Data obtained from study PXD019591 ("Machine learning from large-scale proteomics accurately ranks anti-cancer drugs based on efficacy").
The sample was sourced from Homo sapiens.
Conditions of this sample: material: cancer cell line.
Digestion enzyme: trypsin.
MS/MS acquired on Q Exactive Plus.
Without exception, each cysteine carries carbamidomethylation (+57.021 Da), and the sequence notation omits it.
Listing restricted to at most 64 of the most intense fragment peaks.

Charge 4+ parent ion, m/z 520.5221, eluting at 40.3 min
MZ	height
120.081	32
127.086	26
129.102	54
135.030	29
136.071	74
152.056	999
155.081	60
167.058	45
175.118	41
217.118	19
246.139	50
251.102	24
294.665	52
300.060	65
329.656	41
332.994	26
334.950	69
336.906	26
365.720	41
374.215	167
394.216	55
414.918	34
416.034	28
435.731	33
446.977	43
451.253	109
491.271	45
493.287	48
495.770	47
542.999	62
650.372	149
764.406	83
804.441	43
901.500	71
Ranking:
1. PRAS[Phospho]PPPQGPLPGPPGALHR [probable]
Molecular formula: C90H144N29O26P
Monoisotopic mass: 2078.0575 Da
Matched intensity: 29%
Protein: OTU domain-containing protein 5 (OTUD5, Q96G74)
Taxon: Homo sapiens
Order taken from the database: P1-L11, P15-H19
Peak labels: {"y7(2+)": 374.215, "y6": 650.372, "y9(2+)": 451.253, "y9": 901.500, "b4-H3PO4": 394.216, "b6-H3PO4(2+)": 294.665, "b5-H3PO4(2+)": 246.139, "b5-H3PO4": 491.271, "y8": 804.441, "y1": 175.118, "b9-H3PO4(2+)": 435.731}